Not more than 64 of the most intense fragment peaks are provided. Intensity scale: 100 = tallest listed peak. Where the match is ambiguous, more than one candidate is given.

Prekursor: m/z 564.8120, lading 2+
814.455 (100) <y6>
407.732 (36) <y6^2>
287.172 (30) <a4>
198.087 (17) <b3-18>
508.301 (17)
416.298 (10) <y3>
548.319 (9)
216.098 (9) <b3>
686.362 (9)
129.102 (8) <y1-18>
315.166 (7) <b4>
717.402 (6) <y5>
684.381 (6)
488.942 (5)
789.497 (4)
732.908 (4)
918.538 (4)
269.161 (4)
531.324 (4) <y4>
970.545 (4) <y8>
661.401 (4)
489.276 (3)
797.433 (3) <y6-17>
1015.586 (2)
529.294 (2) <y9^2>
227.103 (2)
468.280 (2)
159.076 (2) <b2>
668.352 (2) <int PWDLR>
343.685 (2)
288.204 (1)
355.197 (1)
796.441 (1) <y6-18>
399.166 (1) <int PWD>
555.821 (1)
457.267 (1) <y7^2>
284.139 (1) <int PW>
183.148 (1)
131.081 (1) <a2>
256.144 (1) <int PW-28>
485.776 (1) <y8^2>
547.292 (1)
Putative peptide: ASGVPWDLRK
Match probability: 0.99
Modifications: none
Formula: C51H81N15O14
Calculated monoisotopic mass: 1127.6087 Da
Explained intensity: 75%
Backbone bonds with an ion: 7 of 9
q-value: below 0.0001
Taxon: Ferrimicrobium acidiphilum
Neutral mass: 1127.609 Da
Stretches of unproven order: L8-K10

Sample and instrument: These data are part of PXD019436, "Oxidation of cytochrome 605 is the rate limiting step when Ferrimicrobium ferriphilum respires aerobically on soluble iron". The sample is from Ferrimicrobium acidiphilum DSM 19497. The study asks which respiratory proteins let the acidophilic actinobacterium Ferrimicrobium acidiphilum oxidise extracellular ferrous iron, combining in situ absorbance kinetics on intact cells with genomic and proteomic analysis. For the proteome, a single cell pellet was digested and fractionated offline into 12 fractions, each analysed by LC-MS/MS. Experimental condition: strain: DSM 19497; material: cells. Digest: trypsin. Peptides were fragmented with HCD and the spectra were recorded on Orbitrap Fusion.